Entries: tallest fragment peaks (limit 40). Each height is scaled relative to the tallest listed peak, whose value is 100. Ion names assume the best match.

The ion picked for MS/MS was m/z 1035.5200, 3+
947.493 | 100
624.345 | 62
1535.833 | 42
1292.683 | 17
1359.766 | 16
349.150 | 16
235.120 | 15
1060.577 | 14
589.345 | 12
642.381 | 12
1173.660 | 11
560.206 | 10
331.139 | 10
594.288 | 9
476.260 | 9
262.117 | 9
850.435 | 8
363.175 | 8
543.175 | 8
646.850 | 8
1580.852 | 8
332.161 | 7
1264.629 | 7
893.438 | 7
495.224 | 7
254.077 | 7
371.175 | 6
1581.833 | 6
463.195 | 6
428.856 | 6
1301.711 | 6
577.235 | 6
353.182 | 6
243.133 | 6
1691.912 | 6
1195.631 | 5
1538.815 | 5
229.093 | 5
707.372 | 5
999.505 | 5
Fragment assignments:
624.345	y6
850.435	y8 +PE
947.493	y9 +P
1060.577	y10 +L
1173.660	y11 +L
1301.711	y12 +Q
1535.833	y14 +PH
1691.912	y16 +GV
349.150	b3 +NSF
463.195	b4 +N
577.235	b5 +N
331.139	b3-H2O
560.206	b5-NH3
229.093	internal NN
235.120	internal PH
243.133	internal LE
262.117	internal FN
332.161	internal PAY
353.182	internal PSPA
363.175	internal PHQ
476.260	internal PHQL
495.224	internal PAYY
589.345	internal PHQLL
594.288	internal PAYYV
707.372	internal PAYYVL
Leading candidate: NSFNNPAYYVLEGVPHQLLPPEPPSPAR selected as M+1
Confidence: 0.85
Competing matches: something unlisted [0.15]
Calculated mass: 3102.5563 Da
Intensity explained: 76%
Protein match: Phosphatidylinositol 3,4,5-trisphosphate 5-phosphatase 2 (INPPL1, O15357)
Position in protein: 979-1006
Stretches of unproven order: N1-F3, P6-E12, G13-V14, P15-H16, P21-E22, P23-R28

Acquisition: Taxon: Homo sapiens. Sample conditions: material: eutopic endometrial stromal cells; method: SILAC spike-in standard, Q Exactive LC-MS/MS. The proteins had been digested by trypsin. Fragmentation | HCD.